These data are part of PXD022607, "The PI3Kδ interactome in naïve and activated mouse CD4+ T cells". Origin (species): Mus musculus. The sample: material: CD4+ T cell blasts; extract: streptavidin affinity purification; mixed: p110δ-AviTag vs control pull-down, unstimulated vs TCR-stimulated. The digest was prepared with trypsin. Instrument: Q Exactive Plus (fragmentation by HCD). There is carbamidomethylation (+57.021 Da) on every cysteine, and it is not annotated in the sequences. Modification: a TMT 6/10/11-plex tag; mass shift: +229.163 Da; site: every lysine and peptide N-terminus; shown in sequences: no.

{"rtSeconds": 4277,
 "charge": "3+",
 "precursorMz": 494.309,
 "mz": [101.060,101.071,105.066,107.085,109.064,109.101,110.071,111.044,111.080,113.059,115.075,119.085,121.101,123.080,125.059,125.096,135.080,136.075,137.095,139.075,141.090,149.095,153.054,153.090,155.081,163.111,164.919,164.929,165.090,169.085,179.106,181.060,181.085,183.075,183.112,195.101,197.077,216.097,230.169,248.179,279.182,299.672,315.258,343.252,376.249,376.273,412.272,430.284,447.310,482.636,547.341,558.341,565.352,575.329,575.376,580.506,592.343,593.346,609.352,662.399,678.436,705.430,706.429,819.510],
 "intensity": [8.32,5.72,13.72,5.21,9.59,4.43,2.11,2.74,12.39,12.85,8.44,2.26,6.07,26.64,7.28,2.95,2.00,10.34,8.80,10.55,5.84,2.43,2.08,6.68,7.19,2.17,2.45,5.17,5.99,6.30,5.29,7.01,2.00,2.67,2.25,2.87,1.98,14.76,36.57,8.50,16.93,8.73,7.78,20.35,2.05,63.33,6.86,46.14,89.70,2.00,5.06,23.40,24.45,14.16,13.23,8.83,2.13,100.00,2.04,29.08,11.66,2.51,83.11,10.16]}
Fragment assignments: 376.27 = y1, 447.31 = y2, 662.40 = y4, 343.25 = b1, 430.28 = b2, 593.35 = b3, 706.43 = b4, 819.51 = b5, 558.34 = y3-NH3, 412.27 = b2-H2O, 315.26 = a1, 565.35 = a3, 678.44 = a4, 216.10 = internal SQ, 101.07 = Q immonium, 136.08 = Y immonium, 230.17 = whole tag
Assignment: ISYLLSQAK - 99%
Modifications: only the fixed ones
Formula: C63[13C]8H119N13[15N]2O18
Calculated mass: 1479.9067 Da
Matched intensity: 66%
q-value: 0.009
Species: Mus musculus
Neutral mass: 1479.905 Da